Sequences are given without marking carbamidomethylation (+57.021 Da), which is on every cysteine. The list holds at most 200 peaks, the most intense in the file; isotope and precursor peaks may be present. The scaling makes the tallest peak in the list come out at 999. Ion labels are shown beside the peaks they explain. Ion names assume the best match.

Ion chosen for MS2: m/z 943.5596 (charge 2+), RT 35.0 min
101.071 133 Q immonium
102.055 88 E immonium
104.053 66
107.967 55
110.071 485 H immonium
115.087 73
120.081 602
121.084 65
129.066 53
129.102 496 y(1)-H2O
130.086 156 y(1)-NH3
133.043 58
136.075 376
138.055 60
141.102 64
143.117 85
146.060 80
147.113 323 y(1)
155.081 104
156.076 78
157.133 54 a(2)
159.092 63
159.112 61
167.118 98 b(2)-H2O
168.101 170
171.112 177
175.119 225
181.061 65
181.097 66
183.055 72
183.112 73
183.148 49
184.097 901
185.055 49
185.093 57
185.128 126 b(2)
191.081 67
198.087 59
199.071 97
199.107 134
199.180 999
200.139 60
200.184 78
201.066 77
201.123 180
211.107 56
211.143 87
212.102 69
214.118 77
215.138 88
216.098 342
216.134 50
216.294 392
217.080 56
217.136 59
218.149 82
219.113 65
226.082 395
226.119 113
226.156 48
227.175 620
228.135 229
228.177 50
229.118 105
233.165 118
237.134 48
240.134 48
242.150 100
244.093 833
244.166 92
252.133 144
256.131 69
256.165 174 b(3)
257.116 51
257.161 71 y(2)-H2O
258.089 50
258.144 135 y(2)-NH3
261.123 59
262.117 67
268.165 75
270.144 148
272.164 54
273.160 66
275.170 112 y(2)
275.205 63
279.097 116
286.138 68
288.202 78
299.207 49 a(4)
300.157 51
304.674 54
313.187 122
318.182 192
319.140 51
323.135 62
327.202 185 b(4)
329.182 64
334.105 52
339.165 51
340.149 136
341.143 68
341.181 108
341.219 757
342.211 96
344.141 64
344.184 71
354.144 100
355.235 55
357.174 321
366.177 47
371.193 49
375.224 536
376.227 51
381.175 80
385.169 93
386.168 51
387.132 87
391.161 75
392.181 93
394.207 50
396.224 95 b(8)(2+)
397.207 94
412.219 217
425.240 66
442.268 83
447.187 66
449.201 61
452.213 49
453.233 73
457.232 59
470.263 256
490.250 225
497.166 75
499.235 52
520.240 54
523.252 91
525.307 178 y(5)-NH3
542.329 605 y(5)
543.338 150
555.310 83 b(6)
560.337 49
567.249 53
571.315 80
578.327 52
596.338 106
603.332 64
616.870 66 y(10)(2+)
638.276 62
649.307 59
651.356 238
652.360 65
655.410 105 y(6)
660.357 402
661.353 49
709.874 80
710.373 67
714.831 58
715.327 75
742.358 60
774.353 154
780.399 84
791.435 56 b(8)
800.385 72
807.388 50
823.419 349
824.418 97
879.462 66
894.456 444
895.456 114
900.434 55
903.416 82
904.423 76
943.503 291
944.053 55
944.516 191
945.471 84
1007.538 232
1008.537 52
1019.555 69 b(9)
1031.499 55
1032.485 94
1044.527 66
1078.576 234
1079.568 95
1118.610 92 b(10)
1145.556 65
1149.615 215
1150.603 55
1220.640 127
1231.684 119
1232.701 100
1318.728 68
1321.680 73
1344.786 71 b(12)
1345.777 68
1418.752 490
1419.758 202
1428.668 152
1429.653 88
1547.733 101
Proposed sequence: IAAAVEVHK[+100.0160]VLLPGLQK 90%
Mods: succinylation on K9
Theoretical neutral mass: 1885.1037 Da
Intensity explained: 15%
Bonds covered: 12 of 16
From protein: Fumarate hydratase, mitochondrial (Fh, P97807)
Peptide ends: one end was not made by the enzyme
Order not fixed by the main ion series: I1-A2, V5-E6, P13-L15

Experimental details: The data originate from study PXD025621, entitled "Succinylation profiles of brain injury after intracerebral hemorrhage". Sample origin: Mus musculus. Conditions of this sample: strain: C57BL/6; material: brain tissue; treatment: sham (saline injection); time: 3 days after surgery; extract: succinyllysine-enriched peptides. Protein cleavage by trypsin. Run on Q Exactive HF, fragmented with HCD.